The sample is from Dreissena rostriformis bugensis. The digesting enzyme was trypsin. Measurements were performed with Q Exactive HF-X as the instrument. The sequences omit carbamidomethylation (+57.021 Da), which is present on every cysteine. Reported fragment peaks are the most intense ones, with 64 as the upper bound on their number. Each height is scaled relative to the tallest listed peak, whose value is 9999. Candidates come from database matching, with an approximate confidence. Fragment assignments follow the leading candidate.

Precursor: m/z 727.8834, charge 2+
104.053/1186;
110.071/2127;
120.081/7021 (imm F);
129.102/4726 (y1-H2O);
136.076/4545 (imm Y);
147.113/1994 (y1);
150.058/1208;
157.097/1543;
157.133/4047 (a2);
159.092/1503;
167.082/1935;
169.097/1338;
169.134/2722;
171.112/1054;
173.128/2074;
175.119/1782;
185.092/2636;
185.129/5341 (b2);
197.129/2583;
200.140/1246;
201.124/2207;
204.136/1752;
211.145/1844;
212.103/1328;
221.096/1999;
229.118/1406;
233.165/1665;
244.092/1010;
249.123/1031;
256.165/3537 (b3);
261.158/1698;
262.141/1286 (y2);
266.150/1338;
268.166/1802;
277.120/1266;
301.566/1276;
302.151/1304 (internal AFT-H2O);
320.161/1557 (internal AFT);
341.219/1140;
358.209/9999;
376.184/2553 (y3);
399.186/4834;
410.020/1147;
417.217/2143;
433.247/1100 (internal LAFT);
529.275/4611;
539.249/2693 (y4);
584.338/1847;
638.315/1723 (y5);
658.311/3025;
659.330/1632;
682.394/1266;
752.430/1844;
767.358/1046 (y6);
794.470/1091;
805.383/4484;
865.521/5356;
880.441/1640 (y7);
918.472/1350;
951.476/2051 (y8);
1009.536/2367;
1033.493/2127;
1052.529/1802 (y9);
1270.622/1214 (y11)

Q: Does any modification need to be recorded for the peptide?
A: No, none.

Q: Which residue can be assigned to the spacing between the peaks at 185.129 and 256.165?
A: The gap comes to 71.036. The residue that fits is alanine (A), residue mass 71.037.

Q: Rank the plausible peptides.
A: ALAFTALEVYNDK [99%]

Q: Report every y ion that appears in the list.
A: y1, y2, y3, y4, y5, y6, y7, y8, y9 and y11.

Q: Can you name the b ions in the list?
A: b2 and b3.